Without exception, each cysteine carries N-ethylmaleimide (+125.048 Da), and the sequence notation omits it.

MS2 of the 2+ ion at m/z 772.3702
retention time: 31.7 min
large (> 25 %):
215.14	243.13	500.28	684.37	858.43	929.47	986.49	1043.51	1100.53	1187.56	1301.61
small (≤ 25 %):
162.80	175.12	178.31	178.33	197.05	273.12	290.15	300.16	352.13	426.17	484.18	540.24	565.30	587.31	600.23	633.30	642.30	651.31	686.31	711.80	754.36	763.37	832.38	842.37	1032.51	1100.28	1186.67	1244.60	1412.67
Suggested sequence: LEGGSGGGASSPSPLDR, high
Modified residues: none
Chemical formula: C62H102N20O26
Monoisotopic mass: 1542.7274 Da
Explained intensity: 84%
Bonds covered: 13 of 16
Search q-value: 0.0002
Protein match: BRO domain-containing protein 1 (FGENESH: predicted gene_11.201, A0A0K3CJJ8)
Protein positions: 763-779
Taxon: Rhodotorula toruloides
Observed mass: 1542.726 Da
Order taken from the database: L1-E2, P14-L15
Ions assigned: y1 at 175.12, a2 at 215.14, b2 at 243.13, y2-17 at 273.12, y2 at 290.15, b3 at 300.16, y4 at 500.28, b7-18 at 540.24, y5 at 587.31, y15-18(2+) at 642.30, y15(2+) at 651.31, y6 at 684.37, b9 at 686.31, p-18(2+) at 763.37, b11-18 at 842.37, y8 at 858.43, y9 at 929.47, y10 at 986.49, y11 at 1043.51, y12 at 1100.53, y13 at 1187.56, y14 at 1244.60, y15 at 1301.61

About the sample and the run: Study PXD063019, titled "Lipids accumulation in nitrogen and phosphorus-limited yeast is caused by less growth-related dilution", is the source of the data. Species in the dataset: Yarrowia lipolytica and Rhodotorula toruloides. The sample: strain: IFO0880; material: cells; method: label-free data-dependent acquisition, Orbitrap Fusion Lumos. Digestion of the proteins employed trypsin. The data were collected using HCD fragmentation.